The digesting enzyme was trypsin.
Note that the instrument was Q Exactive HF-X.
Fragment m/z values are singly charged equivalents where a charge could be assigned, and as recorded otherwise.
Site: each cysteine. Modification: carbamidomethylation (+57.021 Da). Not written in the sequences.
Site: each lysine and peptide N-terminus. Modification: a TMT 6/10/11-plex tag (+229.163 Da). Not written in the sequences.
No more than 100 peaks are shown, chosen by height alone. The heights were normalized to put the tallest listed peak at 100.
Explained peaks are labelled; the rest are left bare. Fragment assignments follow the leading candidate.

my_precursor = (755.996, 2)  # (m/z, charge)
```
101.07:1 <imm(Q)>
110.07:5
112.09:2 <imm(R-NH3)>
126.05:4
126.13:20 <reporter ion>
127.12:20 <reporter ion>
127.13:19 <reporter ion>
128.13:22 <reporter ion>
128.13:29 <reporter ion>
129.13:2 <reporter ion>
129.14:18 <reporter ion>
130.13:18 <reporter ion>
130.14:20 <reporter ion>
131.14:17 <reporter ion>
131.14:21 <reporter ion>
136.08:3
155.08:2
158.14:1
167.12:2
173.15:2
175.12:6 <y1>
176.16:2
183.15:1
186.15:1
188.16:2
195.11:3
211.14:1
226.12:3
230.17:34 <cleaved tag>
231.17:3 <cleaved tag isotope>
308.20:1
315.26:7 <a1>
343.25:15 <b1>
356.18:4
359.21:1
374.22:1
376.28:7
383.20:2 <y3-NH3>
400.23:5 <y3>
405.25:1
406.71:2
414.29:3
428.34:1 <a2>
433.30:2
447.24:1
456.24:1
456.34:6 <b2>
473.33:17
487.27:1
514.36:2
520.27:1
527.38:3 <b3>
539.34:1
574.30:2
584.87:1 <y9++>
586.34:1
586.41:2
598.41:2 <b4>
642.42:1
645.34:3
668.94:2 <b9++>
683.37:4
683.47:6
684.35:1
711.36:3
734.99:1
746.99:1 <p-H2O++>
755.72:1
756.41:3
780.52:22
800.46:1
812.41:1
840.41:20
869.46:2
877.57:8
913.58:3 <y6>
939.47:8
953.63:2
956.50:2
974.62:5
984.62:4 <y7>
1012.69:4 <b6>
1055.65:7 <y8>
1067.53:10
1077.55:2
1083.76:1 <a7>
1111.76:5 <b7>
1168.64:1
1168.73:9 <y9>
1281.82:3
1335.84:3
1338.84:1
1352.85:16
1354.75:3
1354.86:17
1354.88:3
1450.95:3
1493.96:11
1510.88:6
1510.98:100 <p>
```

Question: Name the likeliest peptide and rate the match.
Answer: {"LLAAGKVPQR": "99%"}

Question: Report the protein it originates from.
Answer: Plectin (PLEC, Q15149), residues 562 to 571.